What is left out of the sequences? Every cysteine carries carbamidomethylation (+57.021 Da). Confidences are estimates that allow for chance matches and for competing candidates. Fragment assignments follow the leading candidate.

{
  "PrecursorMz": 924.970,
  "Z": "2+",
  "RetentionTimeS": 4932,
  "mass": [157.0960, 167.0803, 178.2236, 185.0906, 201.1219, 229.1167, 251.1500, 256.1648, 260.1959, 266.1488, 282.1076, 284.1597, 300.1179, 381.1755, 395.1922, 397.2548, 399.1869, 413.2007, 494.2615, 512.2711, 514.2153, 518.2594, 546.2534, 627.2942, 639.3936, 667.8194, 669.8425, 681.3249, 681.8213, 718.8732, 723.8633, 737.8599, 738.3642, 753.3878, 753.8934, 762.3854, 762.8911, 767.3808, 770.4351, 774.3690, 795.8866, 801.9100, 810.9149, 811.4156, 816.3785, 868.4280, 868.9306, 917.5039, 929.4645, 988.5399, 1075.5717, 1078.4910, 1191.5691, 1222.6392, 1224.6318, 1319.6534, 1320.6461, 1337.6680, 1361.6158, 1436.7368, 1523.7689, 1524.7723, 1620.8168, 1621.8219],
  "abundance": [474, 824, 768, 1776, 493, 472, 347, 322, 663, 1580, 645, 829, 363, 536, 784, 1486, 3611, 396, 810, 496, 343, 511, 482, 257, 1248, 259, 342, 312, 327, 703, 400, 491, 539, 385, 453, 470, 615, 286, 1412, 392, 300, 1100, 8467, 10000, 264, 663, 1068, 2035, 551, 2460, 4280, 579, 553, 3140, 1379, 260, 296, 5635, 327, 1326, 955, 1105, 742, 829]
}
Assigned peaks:
  260.1959 y2+ +LK
  397.2548 y3+ +H
  639.3936 y4+ +K(+114.04)
  770.4351 y5+ +M
  917.5039 y6+ +F
  988.5399 y7+ +A
  1075.5717 y8+ +S
  1222.6392 y9+ +F
  1337.6680 y10+ +D
  1436.7368 y11+ +V
  718.8732 y11++
  1523.7689 y12+ +S
  762.3854 y12++
  1620.8168 y13+ +P
  810.9149 y13++
  868.4280 y14++ +D
  229.1167 b2+ +LD
  413.2007 b4+ +PS
  512.2711 b5+ +V
  627.2942 b6+ +D
  774.3690 b7+ +F
  1319.6534 y10-H2O+
  1320.6461 y10-NH3+
  753.3878 y12-H2O++
  801.9100 y13-H2O++
  395.1922 b4-H2O+
  494.2615 b5-H2O+
  201.1219 a2+
  157.0960 PS-CO internal
  167.0803 PS-H2O internal
  185.0906 PS internal
  251.1500 HL internal
  266.1488 PSV-H2O internal
  282.1076 DPS-H2O internal
  284.1597 PSV internal
  300.1179 DPS internal
  399.1869 DPSV internal
  546.2534 PSVDF internal
  753.8934 y12-H2O++ iso1
  762.8911 y12++ iso1
  811.4156 y13++ iso1
  868.9306 y14++ iso1
  1524.7723 y12+ iso1
  1621.8219 y13+ iso1
Rank 1: LDPSVDFSAFMK(+114.04)HLK - 99%
Monoisotopic mass: 1847.9240 Da | Cleavages seen: 13 of 14 | Source protein: E3 ubiquitin-protein ligase RNF213 (RNF213, Q63HN8) | Location: 1479-1493 | Observed mass: 1847.925 Da | Order not shown by the fragments: L14-K15

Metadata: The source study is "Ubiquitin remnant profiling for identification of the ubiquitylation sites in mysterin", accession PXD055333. Source organism: Homo sapiens. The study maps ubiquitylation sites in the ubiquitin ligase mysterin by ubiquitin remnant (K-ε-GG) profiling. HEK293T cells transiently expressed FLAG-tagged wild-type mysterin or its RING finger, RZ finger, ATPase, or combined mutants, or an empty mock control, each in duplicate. Sample details: strain: HEK293T; material: cells; genotype: mysterin wild type overexpression; extract: K-ε-GG ubiquitin remnant peptide enrichment. The proteins underwent trypsin digestion. Peptides were fragmented with HCD and the spectra were recorded on Orbitrap Fusion Lumos.